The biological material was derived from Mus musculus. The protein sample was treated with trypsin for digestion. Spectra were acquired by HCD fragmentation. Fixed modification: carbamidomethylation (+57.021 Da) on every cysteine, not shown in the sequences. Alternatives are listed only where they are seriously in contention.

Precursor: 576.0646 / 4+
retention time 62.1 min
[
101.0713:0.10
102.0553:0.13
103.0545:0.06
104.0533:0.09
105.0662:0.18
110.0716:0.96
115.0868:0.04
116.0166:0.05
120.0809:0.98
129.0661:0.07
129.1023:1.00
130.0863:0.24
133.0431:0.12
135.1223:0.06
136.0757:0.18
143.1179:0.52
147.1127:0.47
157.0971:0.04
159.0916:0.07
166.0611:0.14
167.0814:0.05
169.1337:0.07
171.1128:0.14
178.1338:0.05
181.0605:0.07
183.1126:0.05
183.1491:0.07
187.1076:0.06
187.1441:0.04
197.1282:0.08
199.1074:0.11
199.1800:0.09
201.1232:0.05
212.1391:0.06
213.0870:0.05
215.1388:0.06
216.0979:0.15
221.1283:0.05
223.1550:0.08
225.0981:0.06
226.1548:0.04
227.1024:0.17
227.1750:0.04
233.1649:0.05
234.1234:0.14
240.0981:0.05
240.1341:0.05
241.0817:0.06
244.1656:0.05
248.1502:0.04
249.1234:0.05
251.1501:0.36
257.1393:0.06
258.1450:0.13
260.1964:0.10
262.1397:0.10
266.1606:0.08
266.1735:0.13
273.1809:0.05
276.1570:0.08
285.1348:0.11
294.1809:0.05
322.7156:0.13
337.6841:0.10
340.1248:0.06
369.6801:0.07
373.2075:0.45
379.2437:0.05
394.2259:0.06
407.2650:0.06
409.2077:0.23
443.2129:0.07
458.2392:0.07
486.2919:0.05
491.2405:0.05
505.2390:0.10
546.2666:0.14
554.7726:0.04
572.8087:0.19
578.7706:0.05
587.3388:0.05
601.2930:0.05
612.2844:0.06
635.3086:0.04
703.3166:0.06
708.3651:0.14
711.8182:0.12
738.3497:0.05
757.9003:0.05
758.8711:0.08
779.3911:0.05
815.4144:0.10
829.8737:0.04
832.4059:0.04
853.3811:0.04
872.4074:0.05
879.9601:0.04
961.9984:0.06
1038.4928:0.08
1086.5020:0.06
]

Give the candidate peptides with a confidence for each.
LHKPPVDVGVDSREVEHFLK
Conf.: confident

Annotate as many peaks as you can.
102.0553,immonium E
110.0716,immonium H
120.0809,immonium F
129.1023,y1-H2O
130.0863,y1-NH3
147.1127,y1
223.1550,a2
251.1501,b2
260.1964,y2
294.1809,internal PPV
379.2437,b3
394.2259,b7^2+
407.2650,y3
409.2077,internal PPVD
572.8087,y9^2+
708.3651,y12^2+
757.9003,y13^2+
815.4144,y14^2+
961.9984,y17^2+

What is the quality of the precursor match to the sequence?
Error in ppm: +0.7 (calculated m/z 576.0642).

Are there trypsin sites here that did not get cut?
Missed cleavage count: 1; located after R13.